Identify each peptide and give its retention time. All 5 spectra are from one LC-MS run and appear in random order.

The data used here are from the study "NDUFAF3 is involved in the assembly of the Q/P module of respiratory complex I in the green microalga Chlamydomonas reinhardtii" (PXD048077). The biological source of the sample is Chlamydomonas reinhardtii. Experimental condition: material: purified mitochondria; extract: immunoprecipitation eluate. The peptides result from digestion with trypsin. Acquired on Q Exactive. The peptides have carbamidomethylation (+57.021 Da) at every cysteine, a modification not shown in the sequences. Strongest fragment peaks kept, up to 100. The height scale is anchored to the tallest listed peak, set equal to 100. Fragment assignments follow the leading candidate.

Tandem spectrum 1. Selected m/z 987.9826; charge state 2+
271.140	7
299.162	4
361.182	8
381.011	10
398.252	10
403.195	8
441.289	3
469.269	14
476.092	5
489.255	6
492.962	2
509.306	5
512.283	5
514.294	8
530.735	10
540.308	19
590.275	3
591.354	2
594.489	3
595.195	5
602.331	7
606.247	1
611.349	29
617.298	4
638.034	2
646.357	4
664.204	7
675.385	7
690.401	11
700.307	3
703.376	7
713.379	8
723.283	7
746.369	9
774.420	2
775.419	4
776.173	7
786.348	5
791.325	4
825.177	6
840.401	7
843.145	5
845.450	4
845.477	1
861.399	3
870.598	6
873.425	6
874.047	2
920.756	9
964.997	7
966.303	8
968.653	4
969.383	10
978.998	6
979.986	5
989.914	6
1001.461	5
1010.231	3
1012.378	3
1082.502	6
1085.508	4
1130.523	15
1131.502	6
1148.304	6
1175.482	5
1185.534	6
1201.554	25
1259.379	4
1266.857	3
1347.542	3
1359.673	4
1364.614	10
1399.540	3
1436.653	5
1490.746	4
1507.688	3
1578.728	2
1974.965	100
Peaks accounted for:
361.182  y3 +GER
617.298  y5 +QQ
873.425  y7 +QQ
1001.461  y8 +Q
1130.523  y9 +E
1201.554  y10 +A
1364.614  y11 +Y
469.269  b6
540.308  b7 +A
611.349  b8 +A
774.420  b9 +Y
845.450  b10 +A
1085.508  b12-NH3
978.998  prec-H2O^2
1974.965  prec
Possible peptides:
1) VGAAVAAAYAEQQQQQGER - 99%
RT (min): 21.1

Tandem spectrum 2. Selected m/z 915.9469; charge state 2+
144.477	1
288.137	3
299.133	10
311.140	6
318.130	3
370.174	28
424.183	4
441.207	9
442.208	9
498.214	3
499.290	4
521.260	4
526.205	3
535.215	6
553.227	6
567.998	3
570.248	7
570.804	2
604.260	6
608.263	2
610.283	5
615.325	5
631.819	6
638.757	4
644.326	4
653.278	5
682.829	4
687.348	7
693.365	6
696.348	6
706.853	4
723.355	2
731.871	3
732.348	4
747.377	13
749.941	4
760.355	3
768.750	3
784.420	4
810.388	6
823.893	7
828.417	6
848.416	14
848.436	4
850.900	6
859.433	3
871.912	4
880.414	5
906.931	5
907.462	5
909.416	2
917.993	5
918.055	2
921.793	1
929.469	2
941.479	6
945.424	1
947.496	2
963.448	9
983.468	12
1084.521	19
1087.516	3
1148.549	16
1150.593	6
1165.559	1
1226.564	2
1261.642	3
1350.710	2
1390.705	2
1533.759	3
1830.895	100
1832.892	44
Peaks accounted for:
747.377  y6
848.416  y7 +T
963.448  y8 +D
1148.549  y10 +GK
1261.642  y11 +L
1390.705  y12 +E
823.893  y15^2 +NAA
859.433  y16^2 +A
299.133  b3 +(ac)-AAN
370.174  b4 +A
441.207  b5 +A
570.248  b6 +E
983.468  b10
1084.521  b11 +T
945.424  y8-H2O
850.900  y16-NH3^2
424.183  b5-NH3
553.227  b6-NH3
906.931  prec-H2O^2
318.130  int(EST)
Possible peptides:
1) (ac)-AANAAELGKDTPESTWK - 99%
RT (min): 29.0

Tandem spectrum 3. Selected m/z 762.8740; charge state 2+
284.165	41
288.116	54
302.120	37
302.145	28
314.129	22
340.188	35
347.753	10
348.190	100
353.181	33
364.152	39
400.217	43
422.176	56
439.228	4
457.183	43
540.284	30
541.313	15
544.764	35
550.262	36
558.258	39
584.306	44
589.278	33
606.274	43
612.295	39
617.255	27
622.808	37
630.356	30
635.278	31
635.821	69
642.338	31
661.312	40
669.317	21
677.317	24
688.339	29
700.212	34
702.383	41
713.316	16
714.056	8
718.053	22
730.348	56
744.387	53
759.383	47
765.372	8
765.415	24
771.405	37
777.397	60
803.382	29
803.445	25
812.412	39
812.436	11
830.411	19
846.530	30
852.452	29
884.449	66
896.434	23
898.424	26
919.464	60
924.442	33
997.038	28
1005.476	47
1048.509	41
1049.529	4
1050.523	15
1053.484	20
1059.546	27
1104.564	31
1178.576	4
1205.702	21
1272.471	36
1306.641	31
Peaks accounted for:
777.397  y7
919.464  y9 +AA
1048.509  y10 +E
589.278  y11^2 +E
348.190  b3 +SFI
606.274  b5 +EE
677.317  b6 +A
1005.476  b9 +AKE
1104.564  b10 +V
1306.641  b12 +TT
759.383  y7-H2O
830.411  y8-H2O
730.348  b7-H2O
400.217  int(EAAK)
Possible peptides:
1) SFIEEAAKEVTTEA - 99%
RT (min): 40.4

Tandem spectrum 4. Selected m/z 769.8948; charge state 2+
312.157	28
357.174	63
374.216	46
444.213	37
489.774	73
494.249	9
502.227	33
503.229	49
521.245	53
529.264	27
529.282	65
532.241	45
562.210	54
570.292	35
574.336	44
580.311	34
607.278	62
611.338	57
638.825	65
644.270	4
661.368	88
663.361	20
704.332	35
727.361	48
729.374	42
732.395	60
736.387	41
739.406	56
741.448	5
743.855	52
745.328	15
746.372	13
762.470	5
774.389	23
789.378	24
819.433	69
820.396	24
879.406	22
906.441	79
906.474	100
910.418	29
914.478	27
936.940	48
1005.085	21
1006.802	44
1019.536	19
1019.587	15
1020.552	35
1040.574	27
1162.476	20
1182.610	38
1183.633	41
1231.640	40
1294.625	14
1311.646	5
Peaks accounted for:
374.216  y3 +QAR
574.336  y5 +TV
661.368  y6 +S
732.395  y7 +A
819.433  y8 +S
906.474  y9 +S
1019.536  y10 +L
1182.610  y11 +Y
1311.646  y12 +E
357.174  b3 +NLE
1294.625  y12-NH3
502.227  b4-H2O
789.378  b7-H2O
Possible peptides:
1) NLEYLSSASTVQAR - 99%
RT (min): 27.2

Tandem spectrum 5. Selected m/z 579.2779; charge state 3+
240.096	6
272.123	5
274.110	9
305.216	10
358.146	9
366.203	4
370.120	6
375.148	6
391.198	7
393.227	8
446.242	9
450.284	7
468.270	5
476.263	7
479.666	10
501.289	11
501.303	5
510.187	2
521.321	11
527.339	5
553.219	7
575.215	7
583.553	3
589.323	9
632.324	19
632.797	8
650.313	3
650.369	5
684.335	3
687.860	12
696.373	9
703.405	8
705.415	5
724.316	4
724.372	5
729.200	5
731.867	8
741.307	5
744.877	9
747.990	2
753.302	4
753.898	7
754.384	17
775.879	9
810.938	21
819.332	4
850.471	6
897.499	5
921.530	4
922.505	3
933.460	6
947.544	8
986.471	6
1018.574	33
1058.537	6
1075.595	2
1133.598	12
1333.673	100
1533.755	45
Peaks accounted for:
450.284  y3 +FRK
521.321  y4 +A
650.369  y5 +E
850.471  y7 +SI
921.530  y8 +A
1018.574  y9 +P
1133.598  y10 +D
1333.673  y12 +AE
731.867  y13^2 +E
1533.755  y14 +A
272.123  int(AEA)
Possible peptides:
1) SDAEAEDPASIEAFRK - 99%
RT (min): 24.1